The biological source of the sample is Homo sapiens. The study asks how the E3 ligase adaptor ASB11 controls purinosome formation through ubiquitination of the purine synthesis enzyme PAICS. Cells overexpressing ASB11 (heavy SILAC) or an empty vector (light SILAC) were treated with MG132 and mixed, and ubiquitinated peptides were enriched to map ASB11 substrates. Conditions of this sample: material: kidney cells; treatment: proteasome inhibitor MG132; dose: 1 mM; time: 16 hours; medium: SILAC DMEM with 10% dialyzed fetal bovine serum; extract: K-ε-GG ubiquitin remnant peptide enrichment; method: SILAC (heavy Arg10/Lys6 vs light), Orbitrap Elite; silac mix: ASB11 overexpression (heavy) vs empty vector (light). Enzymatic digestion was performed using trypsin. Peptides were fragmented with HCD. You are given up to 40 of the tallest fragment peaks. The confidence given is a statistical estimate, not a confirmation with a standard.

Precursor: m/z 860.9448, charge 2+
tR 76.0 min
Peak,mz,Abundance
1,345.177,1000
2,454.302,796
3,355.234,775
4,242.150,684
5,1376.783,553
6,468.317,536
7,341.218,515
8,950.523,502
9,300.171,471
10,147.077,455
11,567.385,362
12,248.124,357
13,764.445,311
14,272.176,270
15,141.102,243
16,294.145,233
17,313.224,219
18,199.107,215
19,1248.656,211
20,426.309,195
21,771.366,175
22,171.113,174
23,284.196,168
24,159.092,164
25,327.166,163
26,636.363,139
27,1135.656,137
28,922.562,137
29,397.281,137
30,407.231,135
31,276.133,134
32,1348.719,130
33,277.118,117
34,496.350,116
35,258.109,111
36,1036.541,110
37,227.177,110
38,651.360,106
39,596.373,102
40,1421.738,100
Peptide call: LWLTLHWPSNQPTQ
Certainty: 98%
Could also be: none in contention
Monoisotopic mass: 1719.8733 Da; Mass error: +1.0 ppm; Share of listed intensity explained: 35%; Bonds covered: 7 of 13; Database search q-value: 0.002; Species: Homo sapiens; Termini: one end was not made by the enzyme
Peaks accounted for:
147.077  y(1)
159.092  imm W
248.124  y(2)
272.176  a(2)
300.171  b(2)
327.166  y(3)-H2O
345.177  y(3)
764.445  b(6)
771.366  y(7)
950.523  b(7)
1248.656  b(10)